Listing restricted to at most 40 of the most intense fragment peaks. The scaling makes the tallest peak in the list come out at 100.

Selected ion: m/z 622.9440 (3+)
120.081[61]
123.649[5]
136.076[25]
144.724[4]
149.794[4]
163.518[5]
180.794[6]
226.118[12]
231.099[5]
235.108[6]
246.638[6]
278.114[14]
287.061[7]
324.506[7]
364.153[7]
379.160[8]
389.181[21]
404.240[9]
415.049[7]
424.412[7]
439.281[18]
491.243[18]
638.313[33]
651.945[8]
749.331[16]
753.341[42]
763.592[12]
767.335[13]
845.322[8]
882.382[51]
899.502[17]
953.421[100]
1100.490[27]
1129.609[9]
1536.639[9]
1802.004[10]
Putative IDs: {"NYTPQYFAEDFDQTK": "very high"}
Modified residues: none; Mass error: -0.3 ppm; Explained intensity: 72%; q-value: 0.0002; Observed mass: 1865.810 Da
Fragment ions:
* 491.243 = y4
* 638.313 = y5
* 753.341 = y6
* 882.382 = y7
* 953.421 = y8
* 1100.490 = y9
* 278.114 = b2
* 379.160 = b3
* 767.335 = b6
* 749.331 = b6-18
* 226.118 = int PQ
* 389.181 = int PQY
* 120.081 = imm F
* 136.076 = imm Y

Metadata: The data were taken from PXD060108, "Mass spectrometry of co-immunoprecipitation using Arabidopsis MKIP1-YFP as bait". The sample is from Arabidopsis thaliana. Digestion protease: trypsin. The instrument was Q Exactive. Fragment peaks have been charge-reduced to 1+ wherever their charge could be determined.